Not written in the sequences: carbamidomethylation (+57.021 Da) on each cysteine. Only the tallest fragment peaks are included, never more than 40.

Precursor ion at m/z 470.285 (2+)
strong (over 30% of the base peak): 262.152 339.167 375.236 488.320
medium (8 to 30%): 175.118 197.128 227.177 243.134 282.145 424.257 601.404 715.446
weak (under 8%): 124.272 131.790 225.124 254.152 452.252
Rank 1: [Gln->pyro-Glu]-QLGGLLLSR
Confidence: almost certain, 99%
Modified residues: cyclisation to pyroglutamate on the N-terminus
Formula: C42H74N12O12
Monoisotopic mass: 938.5549 Da
Bonds covered: 7 of 8
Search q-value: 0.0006
Neutral mass: 938.555 Da
Stretches of unproven order: Q1-L2
Fragment matches:
175.118 → y1
197.128 → a2
225.124 → b2
227.177 → internal LL
254.152 → a3
262.152 → y2
282.145 → b3
339.167 → b4
375.236 → y3
424.257 → a5
452.252 → b5
488.320 → y4
601.404 → y5
715.446 → y7

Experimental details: Species listed for the study: Spodoptera frugiperda and Trichoplusia ni. Digestion: trypsin. The software merged each recognised isotope cluster into one peak at charge 1.